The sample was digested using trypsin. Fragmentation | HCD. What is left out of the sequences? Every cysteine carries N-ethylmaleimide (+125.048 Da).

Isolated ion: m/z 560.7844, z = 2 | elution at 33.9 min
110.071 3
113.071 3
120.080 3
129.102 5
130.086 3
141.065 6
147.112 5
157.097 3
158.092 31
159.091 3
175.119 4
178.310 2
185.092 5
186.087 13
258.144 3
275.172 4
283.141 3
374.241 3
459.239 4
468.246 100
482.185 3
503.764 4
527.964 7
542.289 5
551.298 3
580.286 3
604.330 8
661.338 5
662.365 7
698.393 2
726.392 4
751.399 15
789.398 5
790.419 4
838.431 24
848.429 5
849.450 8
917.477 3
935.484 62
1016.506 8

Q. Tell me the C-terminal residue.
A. Lysine (K).

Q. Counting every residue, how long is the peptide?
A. Peptide length = 10 residues.

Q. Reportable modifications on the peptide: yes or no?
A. Nope.

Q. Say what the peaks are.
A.
- immonium F, 120.080
- y(1)-H2O, 129.102
- y(1)-NH3, 130.086
- y(1), 147.112
- int(PS-CO), 157.097
- a(2), 158.092
- int(PS), 185.092
- b(2), 186.087
- y(2)-NH3, 258.144
- y(2), 275.172
- b(3), 283.141
- y(3), 374.241
- y(8)-H2O++, 459.239
- y(8)++, 468.246
- y(9)++, 503.764
- y(5), 604.330
- y(6), 751.399
- y(7), 838.431
- y(8)-H2O, 917.477
- y(8), 935.484

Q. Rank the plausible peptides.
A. NAPSFTEVQK [99%]

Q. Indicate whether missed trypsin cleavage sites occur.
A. No site was missed.

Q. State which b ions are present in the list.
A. b2 and b3.